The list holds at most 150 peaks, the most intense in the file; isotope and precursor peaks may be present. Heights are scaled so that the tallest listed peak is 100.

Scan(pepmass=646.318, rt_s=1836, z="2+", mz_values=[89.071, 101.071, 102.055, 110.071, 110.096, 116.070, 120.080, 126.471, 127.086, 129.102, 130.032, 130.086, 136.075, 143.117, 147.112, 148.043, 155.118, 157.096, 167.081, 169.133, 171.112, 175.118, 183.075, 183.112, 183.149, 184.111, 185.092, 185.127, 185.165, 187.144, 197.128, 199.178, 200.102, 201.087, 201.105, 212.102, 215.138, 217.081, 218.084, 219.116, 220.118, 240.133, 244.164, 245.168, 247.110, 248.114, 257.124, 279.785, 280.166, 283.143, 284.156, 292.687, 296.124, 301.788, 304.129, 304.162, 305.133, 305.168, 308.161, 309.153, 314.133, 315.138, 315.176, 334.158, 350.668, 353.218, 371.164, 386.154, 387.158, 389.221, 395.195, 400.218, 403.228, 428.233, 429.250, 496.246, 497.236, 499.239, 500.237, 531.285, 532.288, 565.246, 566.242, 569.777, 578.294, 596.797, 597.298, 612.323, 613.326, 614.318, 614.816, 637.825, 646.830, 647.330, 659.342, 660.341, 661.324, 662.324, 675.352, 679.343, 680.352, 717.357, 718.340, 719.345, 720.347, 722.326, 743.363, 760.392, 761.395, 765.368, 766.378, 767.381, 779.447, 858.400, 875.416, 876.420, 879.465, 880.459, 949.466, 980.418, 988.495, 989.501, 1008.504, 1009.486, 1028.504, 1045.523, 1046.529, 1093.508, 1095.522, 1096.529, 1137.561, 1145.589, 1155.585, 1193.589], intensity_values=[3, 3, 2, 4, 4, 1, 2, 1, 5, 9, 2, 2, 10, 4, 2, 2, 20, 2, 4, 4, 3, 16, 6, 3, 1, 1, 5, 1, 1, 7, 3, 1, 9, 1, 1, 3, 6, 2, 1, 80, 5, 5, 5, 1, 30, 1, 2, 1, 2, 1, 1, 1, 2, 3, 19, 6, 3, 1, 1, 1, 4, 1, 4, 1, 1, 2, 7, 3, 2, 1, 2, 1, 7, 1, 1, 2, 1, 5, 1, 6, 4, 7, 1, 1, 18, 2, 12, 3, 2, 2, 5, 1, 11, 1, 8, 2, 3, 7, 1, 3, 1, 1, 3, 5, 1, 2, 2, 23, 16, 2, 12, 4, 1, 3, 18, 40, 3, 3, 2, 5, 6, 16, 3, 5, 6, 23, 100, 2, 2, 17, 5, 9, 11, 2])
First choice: M[Oxidation]VGLDTQQVER
ID confidence: almost certain
PTMs: oxidation on M1 | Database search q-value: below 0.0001 | Protein's organism: Sordaria macrospora | Neutral mass: 1290.621 Da
Peaks accounted for: 219.116 (a2+) | 247.110 (b2+) | 760.392 (y6+) | 1045.523 (y9+) | 304.129 (b3+) | 875.416 (y7+) | 175.118 (y1+) | 761.395 (y6+ isotope) | 659.342 (y5+) | 403.228 (y3+) | 988.495 (y8+) | 304.162 (y2+) | 531.285 (y4+) | 1028.504 (y9-NH3+) | 220.118 (a2+ isotope) | 240.133 (b3-CH4SO+) | 532.288 (y4+ isotope) | 183.112 (b2-CH4SO+) | 101.071 (imm(Q)) | 858.400 (y7-NH3+) | 305.133 (b3+ isotope) | 660.341 (y5+ isotope) | 102.055 (imm(E)) | 743.363 (y6-NH3+) | 614.318 (prec-CH4SO++) | 353.218 (b4-CH4SO+) | 248.114 (b2+ isotope) | 305.168 (y2+ isotope)

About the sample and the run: Species: Sordaria macrospora. Sample details: strain: R19027 (wild type); genotype: wild type; genome: PRJNA391581; material: mycelium; time: 7 days; medium: BMM liquid medium; method: trypsin digestion, pH 8. Proteins were subjected to digestion with trypsin.